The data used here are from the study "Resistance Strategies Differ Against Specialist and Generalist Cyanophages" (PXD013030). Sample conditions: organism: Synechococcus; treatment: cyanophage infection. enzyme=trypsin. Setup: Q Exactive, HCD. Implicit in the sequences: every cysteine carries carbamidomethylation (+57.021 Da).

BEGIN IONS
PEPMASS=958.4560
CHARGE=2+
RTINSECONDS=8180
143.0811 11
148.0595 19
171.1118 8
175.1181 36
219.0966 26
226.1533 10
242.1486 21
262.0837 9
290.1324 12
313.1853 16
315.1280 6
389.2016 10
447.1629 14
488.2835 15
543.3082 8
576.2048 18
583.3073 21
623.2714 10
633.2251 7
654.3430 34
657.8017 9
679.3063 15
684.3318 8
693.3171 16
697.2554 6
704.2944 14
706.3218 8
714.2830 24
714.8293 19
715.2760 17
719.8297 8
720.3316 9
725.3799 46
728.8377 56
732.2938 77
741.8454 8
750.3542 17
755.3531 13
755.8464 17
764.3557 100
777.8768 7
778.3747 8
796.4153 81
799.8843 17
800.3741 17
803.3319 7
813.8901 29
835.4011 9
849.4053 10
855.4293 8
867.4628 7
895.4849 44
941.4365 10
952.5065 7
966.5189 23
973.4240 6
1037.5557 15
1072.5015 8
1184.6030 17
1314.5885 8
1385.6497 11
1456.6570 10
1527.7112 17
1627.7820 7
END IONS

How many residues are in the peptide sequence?
The peptide is 19 residues long.

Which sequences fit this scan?
CTGQEGVPKEEVAAAVAAE - almost certain, 99%

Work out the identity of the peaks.
148.0595 y1, 219.0966 y2, 290.1324 y3, 389.2016 y4, 1184.6030 y12, 262.0837 b2, 447.1629 b4, 576.2048 b5, 633.2251 b6, 732.2938 b7, 1314.5885 b12, 657.8017 b12^2, 693.3171 b13^2, 1456.6570 b14, 728.8377 b14^2, 1527.7112 b15, 764.3557 b15^2, 813.8901 b16^2, 849.4053 b17^2, 714.2830 b7-H2O, 715.2760 b7-NH3, 719.8297 b14-H2O^2, 720.3316 b14-NH3^2, 755.3531 b15-H2O^2, 755.8464 b15-NH3^2, 704.2944 a7, 143.0811 int AA, 171.1118 int VA, 226.1533 int PK, 242.1486 int VAA, 313.1853 int VAAA, 315.1280 int GQE, 583.3073 int PKEEV, 654.3430 int PKEEVA

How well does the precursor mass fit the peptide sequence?
Expected m/z 958.4569; deviation -1.0 ppm.

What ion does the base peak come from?
m/z 764.3557 = b15^2; the first 15 residues (CTGQEGVPKEEVAAA), charge 2+.

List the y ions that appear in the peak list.
y1, y2, y3, y4 and y12.